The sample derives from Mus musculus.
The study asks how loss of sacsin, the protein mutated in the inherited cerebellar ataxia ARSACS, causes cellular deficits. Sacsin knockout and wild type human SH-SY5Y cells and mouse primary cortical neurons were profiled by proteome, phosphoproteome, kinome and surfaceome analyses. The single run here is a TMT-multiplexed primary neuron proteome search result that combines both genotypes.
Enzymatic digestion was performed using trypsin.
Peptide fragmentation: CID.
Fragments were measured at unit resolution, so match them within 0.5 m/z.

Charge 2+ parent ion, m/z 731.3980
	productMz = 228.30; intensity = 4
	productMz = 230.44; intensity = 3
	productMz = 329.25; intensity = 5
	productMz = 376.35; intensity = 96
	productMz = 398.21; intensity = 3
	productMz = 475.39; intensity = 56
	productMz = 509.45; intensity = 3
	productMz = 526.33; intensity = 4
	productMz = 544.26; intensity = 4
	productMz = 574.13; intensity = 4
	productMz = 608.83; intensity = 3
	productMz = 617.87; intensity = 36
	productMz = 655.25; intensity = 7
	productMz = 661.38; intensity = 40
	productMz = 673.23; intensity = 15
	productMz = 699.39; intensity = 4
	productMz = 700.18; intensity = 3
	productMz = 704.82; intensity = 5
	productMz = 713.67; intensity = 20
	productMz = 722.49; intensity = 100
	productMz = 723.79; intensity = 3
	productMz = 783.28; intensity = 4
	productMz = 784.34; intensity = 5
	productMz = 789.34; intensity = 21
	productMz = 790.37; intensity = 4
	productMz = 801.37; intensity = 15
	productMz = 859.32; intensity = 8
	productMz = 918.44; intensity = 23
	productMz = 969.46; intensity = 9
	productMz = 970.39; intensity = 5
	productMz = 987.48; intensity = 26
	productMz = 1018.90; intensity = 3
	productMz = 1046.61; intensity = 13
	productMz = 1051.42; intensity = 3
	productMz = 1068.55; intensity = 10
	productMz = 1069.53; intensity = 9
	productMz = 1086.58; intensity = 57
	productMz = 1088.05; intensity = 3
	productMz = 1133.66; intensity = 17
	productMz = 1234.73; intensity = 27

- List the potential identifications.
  {"VQTSQEQWVK(tmt)": 0.99}

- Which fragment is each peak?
  228.30 b(2), 329.25 b(3), 376.35 y(1), 398.21 b(4)-H2O, 475.39 y(2), 526.33 b(5)-H2O, 544.26 b(5), 608.83 y(8)-H2O++, 617.87 y(8)++, 655.25 b(6)-H2O, 661.38 y(3), 673.23 b(6) or y(9)-H2O++, 722.49 prec-H2O++, 783.28 b(7)-H2O, 784.34 b(7)-NH3, 789.34 y(4), 790.37 y(4) isotope, 801.37 b(7), 918.44 y(5), 969.46 b(8)-H2O, 987.48 b(8), 1046.61 y(6), 1068.55 b(9)-H2O, 1086.58 b(9), 1133.66 y(7), 1234.73 y(8)

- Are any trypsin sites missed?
  None.

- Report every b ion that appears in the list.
  b2, b3, b5, b7, b8 and b9.

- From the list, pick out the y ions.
  y1, y2, y3, y4, y5, y6, y7 and y8.

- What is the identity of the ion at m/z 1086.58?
  m/z 1086.58 represents b(9), namely the first 9 residues (VQTSQEQWV), charge 1+.